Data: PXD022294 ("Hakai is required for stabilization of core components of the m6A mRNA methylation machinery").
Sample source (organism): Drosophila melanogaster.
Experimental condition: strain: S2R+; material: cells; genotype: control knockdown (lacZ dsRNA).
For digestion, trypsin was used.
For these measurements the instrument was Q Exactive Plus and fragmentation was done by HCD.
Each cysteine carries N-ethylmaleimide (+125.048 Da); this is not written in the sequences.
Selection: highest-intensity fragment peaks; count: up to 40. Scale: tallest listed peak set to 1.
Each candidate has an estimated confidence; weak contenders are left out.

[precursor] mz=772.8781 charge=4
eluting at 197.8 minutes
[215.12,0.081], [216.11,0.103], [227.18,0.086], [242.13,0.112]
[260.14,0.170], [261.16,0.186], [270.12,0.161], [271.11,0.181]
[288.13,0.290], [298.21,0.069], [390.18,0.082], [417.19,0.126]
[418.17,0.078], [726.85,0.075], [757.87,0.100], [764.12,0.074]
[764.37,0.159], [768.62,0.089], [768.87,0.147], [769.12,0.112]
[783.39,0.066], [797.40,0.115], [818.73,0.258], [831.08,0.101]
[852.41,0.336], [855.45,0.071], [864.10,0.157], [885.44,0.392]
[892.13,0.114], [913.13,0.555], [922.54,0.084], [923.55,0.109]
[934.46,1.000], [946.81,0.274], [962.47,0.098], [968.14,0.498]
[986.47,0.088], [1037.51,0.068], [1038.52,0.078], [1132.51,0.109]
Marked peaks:
- y2 +NK, 261.16
- y12^2, 726.85
- y13^2 +L, 783.39
- y20^3, 818.73
- y21^3 +T, 852.41
- y22^3 +V, 885.44
- y23^3 +F, 934.46
- y24^3 +T, 968.14
- b2 +WT, 288.13
- b2-18, 270.12
- b3-18, 417.19
- a2, 260.14
- precursor-17^4, 768.62
- internal-LL, 227.18
- precursor-17^4+i, 768.87
- precursor-17^4+2i, 769.12
Proposed sequence: WTFVTPREEFTELLRDQM(+15.99)M(+15.99)TANVNK, probability 0.90
PTMs: oxidation on M18 and oxidation on M19 | Formula: C135H210N36O43S2 | Error: +1.3 ppm | Residues the ladder does not order: P6-E12, L14-V23, N24-K25